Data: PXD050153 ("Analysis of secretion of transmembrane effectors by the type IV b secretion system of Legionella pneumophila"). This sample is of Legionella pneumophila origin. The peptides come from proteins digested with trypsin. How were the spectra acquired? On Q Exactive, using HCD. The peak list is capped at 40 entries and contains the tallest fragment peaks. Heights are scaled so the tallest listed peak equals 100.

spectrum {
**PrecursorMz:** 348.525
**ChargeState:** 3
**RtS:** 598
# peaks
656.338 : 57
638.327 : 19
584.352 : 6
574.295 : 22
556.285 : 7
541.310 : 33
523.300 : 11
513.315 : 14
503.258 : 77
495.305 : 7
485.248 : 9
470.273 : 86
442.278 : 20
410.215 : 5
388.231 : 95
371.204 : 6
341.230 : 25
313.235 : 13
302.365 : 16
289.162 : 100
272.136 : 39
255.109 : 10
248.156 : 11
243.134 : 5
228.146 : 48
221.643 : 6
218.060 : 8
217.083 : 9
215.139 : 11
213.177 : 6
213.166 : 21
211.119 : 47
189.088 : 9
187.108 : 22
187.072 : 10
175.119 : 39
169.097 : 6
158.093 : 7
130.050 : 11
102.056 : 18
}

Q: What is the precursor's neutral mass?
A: Applying (m/z − 1.00728) × 3 yields 1042.553 Da.

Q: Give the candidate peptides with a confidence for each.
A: ARIEADVNR - near certain

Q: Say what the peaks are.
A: Imm-E (102.056); y1-NH3 (158.093); y1 (175.119); internal AD (187.072); b2-NH3 (211.119); internal IE-CO (215.139); b2 (228.146); internal IE (243.134); y2-NH3 (272.136); y2 (289.162); a3 (313.235); b3 (341.230); y3-NH3 (371.204); y3 (388.231); a4 (442.278); b4 (470.273); y4-H2O (485.248); y4 (503.258); a5 (513.315); b5-H2O (523.300); b5 (541.310); y5-H2O (556.285); y5 (574.295); b6-H2O (638.327); b6 (656.338)

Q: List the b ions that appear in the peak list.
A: b2, b3, b4, b5 and b6.